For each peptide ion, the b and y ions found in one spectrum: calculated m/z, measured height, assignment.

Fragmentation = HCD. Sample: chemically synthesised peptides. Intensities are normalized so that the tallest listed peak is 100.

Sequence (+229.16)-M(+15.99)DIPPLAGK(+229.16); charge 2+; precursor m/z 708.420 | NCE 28
376.2757	6	y1
377.2056	6	b1
406.2656	14	y6^2
433.2972	11	y2
492.2325	42	b2
504.3343	8	y3
605.3166	64	b3
617.4184	2	y4
702.3694	4	b4
714.4711	11	y5
811.5239	100	y6
912.5062	2	b6
924.6080	23	y7
983.5433	3	b7
1039.6349	7	y8

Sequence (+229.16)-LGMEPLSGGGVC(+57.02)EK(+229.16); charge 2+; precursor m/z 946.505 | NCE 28
343.2543	34	b1
376.2757	35	y1
400.2757	15	b2
505.3183	11	y2
531.3162	28	b3
568.3026	2	y9^2
616.8290	9	y10^2
660.3588	100	b4
665.3490	18	y3
681.3503	2	y11^2
757.4116	5	b5
764.4174	5	y4
821.4388	6	y5
870.4957	16	b6
878.4603	11	y6
935.4818	22	y7
957.5276	16	b7
1014.5491	2	b8
1022.5138	19	y8
1071.5706	3	b9
1128.5920	3	b10
1135.5979	3	y9
1227.6605	6	b11
1232.6506	57	y10
1361.6932	8	y11
1387.6912	2	b12
1492.7338	2	y12
1516.7338	5	b13
1549.7551	9	y13

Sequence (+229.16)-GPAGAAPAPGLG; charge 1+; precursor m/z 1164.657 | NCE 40
189.1234	7	y2
246.1448	5	y3
287.1917	49	b1
343.1976	39	y4
384.2444	8	b2
414.2347	3	y5
455.2816	28	b3
512.3030	100	b4
583.3401	89	b5
654.3773	35	b6
751.4300	4	b7
822.4671	3	b8

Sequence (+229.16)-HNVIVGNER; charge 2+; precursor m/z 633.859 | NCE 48
175.1190	86	y1
304.1616	11	y2
367.2291	55	b1
418.2045	7	y3
475.2259	19	y4
481.2720	100	b2
482.2823	18	b7^2
574.2944	17	y5
580.3405	76	b3
687.3784	17	y6
693.4245	24	b4
786.4468	13	y7
792.4929	3	b5
900.4897	22	y8

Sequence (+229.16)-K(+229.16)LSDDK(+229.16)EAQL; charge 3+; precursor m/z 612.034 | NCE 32
132.1019	5	y1
260.1605	7	y2
294.2177	27	b1^2
350.7597	24	b2^2
394.2757	20	b3^2
451.7892	100	b4^2
509.3027	98	b5^2
587.4281	7	b1
687.9316	7	b6^2
752.4529	20	b7^2
787.9715	24	b8^2
817.4981	39	y5
852.0008	5	b9^2
902.5712	5	b4
932.5250	22	y6
1017.5981	7	b5
1047.5520	5	y7
1134.5840	10	y8
1247.6681	5	y9

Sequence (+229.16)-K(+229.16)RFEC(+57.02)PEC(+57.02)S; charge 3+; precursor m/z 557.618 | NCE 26
106.0499	10	y1
266.0805	42	y2
372.2682	2	b2^2
492.1759	8	y4
510.3238	15	b4^2
590.3391	20	b5^2
638.8655	2	b6^2
652.2065	3	y5
703.3868	100	b7^2
783.4021	16	b8^2

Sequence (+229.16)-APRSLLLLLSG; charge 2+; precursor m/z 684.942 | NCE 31
163.0713	10	y2
301.2073	8	b1
434.2843	8	b6^2
490.8264	25	b7^2
547.3684	81	b8^2
603.9104	100	b9^2
647.4265	47	b10^2
867.5613	10	b6
980.6454	19	b7
1068.6776	13	y10
1093.7295	36	b8
1206.8136	10	b9

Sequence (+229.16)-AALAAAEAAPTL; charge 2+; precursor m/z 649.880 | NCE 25
233.1496	7	y2
330.2024	100	y3
401.2395	6	y4
556.3656	3	b4
627.4027	7	b5
698.4398	7	b6
827.4824	9	b7
898.5195	20	b8
969.5566	66	b9